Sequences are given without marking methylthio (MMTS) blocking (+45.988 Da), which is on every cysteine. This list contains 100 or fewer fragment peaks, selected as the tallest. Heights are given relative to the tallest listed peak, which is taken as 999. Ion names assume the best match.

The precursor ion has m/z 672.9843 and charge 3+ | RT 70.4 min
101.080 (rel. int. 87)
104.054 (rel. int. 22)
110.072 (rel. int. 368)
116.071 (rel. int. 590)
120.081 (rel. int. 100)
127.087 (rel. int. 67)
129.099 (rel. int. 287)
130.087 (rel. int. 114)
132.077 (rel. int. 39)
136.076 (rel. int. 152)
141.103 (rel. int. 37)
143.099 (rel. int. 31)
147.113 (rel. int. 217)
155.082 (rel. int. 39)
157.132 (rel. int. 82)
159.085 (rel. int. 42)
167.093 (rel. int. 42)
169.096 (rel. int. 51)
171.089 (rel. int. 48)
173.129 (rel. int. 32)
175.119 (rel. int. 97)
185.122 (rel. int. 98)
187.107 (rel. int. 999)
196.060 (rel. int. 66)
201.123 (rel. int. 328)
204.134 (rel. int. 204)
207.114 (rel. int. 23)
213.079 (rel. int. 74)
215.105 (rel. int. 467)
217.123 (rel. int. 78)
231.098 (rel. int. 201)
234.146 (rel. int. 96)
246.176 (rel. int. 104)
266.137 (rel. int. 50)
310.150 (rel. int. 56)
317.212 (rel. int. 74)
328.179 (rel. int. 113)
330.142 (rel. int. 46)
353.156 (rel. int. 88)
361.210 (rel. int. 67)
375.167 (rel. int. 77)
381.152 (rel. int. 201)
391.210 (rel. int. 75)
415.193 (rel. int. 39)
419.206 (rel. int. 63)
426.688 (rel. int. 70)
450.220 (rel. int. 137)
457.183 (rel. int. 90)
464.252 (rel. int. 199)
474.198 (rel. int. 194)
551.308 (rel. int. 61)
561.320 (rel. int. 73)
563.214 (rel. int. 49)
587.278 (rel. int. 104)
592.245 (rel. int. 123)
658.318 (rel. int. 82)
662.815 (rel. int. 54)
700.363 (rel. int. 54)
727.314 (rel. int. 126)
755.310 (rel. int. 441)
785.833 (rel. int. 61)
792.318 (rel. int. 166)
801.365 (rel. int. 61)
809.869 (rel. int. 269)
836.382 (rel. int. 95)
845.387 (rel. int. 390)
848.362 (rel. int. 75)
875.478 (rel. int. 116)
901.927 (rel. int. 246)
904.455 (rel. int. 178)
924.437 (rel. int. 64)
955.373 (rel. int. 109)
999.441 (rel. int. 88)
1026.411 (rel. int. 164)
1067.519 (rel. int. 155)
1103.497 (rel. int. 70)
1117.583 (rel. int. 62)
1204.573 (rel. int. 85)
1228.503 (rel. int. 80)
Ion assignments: y_1+ at 147.113 | y_2+ at 234.146 | y_4+ at 450.220 | y_5+ at 587.278 | y_6+ at 700.363 | y_8+ at 904.455 | y_9+ at 1067.519 | y_10+ at 1204.573 | y_14++ at 809.869 | y_15++ at 845.387 | y_16++ at 901.927 | b_2+ at 215.105 | y_1-NH3+ at 130.087 | y_15-H2O++ at 836.382 | a_2+ at 187.107 | internal DQH at 381.152 | immonium H at 110.072 | immonium F at 120.081 | immonium Y at 136.076
Sequences that fit:
1. DVLAGNDQHYGFLHSESK (confident, 99%)
Mods: none
Chemical formula: C88H129N25O30
Error: -1.3 ppm
Bonds covered: 11 of 17
Protein match: E3 ubiquitin-protein ligase (DTX3L, A0A8V0ZF21)
Protein positions: 190-207
Measured neutral mass: 2015.931 Da
Order not fixed by the main ion series: D1-V2, G5-Q8, G11-F12, S15-E16

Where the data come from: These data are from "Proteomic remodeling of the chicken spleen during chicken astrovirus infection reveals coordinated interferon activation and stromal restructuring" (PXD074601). Taxon: Gallus gallus. Sample conditions: strain: specific-pathogen-free White Leghorn; material: spleen; time: 4 days post-infection. Proteolytic enzyme: trypsin. Instrument used: Q Exactive.